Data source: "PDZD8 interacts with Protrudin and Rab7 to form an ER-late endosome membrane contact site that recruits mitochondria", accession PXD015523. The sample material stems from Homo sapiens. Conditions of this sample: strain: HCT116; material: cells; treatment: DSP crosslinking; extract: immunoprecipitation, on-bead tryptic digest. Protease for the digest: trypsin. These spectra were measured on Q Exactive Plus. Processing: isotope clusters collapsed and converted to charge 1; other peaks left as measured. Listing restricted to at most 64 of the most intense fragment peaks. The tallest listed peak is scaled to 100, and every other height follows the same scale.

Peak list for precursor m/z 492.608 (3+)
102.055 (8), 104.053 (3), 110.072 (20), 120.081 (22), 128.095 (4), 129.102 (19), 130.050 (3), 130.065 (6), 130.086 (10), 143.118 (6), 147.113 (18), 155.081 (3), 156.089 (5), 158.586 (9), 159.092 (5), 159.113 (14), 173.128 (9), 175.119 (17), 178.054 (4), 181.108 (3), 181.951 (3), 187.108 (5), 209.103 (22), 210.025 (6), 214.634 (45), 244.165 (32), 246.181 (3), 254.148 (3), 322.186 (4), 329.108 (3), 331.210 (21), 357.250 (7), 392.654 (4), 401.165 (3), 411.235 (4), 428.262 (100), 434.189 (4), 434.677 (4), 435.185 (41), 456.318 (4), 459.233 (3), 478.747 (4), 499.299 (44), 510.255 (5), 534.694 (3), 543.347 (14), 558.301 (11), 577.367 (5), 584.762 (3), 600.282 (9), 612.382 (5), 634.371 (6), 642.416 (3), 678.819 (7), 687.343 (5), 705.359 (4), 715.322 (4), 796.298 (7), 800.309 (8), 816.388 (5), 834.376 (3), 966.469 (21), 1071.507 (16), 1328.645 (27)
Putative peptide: EPHLVEEVSVLPK (0.99)
PTMs: none
Molecular formula: C67H110N16O21
Calculated mass: 1474.8031 Da
Explained intensity: 22%
Backbone bonds with an ion: 7 of 12
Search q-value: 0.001
Source protein: PDZ domain-containing protein 8 (PDZD8, Q8NEN9)
Location: 814-826
Protein's organism: Homo sapiens
Order taken from the database: E1-E6
What each peak is: {"102.055": "a1", "110.072": "H immonium", "129.102": "y1-H2O", "130.086": "y1-NH3", "147.113": "y1", "244.165": "y2", "357.250": "y3", "456.318": "y4", "459.233": "b4-H2O", "543.347": "y5", "558.301": "b5-H2O", "642.416": "y6", "687.343": "b6-H2O", "705.359": "b6", "816.388": "b7-H2O"}